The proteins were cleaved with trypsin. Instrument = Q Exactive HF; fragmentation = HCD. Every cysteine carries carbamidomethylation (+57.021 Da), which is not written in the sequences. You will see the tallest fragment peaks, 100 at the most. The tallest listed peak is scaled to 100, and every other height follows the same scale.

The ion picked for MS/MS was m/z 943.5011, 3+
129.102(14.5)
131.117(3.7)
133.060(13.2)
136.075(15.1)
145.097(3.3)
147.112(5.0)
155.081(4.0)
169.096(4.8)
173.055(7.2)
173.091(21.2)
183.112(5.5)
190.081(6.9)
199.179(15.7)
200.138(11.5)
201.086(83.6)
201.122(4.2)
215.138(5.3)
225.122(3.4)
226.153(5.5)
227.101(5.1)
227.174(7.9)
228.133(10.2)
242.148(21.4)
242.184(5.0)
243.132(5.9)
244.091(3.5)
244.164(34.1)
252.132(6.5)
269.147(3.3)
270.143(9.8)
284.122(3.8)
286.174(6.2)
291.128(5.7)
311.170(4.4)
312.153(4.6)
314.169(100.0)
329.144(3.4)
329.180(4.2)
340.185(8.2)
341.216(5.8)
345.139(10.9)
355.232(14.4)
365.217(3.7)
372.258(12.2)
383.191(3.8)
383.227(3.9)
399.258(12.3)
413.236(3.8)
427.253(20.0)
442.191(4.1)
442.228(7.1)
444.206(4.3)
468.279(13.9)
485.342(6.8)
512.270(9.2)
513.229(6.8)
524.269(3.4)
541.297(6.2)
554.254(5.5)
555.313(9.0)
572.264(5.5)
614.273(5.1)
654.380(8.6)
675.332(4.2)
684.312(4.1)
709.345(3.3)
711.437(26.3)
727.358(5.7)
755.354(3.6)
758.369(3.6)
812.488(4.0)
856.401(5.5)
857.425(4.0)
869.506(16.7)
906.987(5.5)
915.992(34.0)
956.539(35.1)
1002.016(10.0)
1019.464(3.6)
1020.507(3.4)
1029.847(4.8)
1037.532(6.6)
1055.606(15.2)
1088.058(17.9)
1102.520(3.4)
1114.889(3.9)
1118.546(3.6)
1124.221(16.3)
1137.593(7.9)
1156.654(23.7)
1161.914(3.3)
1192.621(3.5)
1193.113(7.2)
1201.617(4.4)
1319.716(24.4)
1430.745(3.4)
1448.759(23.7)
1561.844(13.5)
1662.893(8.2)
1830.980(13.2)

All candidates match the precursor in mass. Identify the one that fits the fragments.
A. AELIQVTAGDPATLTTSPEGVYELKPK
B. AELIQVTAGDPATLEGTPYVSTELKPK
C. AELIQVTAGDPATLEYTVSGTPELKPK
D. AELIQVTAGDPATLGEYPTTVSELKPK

Candidate C, AELIQVTAGDPATLEYTVSGTPELKPK. Matches among the b and y ions: 19 for A, 20 for B, 26 for C and 19 for D.

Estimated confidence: confident, 99%
Peak assignments: 129.102 [y1-H2O] | 136.075 [imm. Y] | 147.112 [y1] | 169.096 [internal PA] | 173.055 [internal GD] | 173.091 [a2] | 183.112 [internal VT-H2O] | 199.179 [internal LI-CO] | 200.138 [internal QV-CO] | 201.086 [b2] | 201.122 [internal VT] | 215.138 [internal TL] | 225.122 [internal EL-H2O] | 226.153 [y2-H2O] | 227.101 [internal PE] | 227.174 [internal LI] | 228.133 [internal QV] | 242.148 [internal IQ] | 242.184 [internal LK] | 243.132 [internal EL] | 244.091 [internal AGD] | 244.164 [y2] | 252.132 [internal PAT-H2O] | 270.143 [internal PAT] | 284.122 [internal DPA] | 286.174 [a3] | 311.170 [internal QVT-H2O] | 314.169 [b3] | 329.180 [internal QVT] | 340.185 [internal PEL] | 341.216 [internal IQV] | 345.139 [internal TAGD] | 355.232 [y3-NH3] | 372.258 [y3] | 383.227 [internal PATL] | 399.258 [a4] | 427.253 [b4] | 468.279 [internal PELK] | 485.342 [y4] | 512.270 [internal PATLE] | 555.313 [b5] | 654.380 [b6] | 675.332 [internal PATLEY] | 711.437 [y6] | 812.488 [y7] | 869.506 [y8] | 906.987 [y17-H2O²⁺] | 915.992 [y17²⁺] | 956.539 [y9] | 1002.016 [y19²⁺] | 1037.532 [y20²⁺] | 1055.606 [y10] | 1088.058 [y21²⁺] | 1137.593 [y22²⁺] | 1156.654 [y11] | 1192.621 [y23-H2O²⁺] | 1193.113 [y23-NH3²⁺] | 1201.617 [y23²⁺] | 1319.716 [y12] | 1430.745 [y13-H2O] | 1448.759 [y13] | 1561.844 [y14] | 1662.893 [y15] | 1830.980 [y17]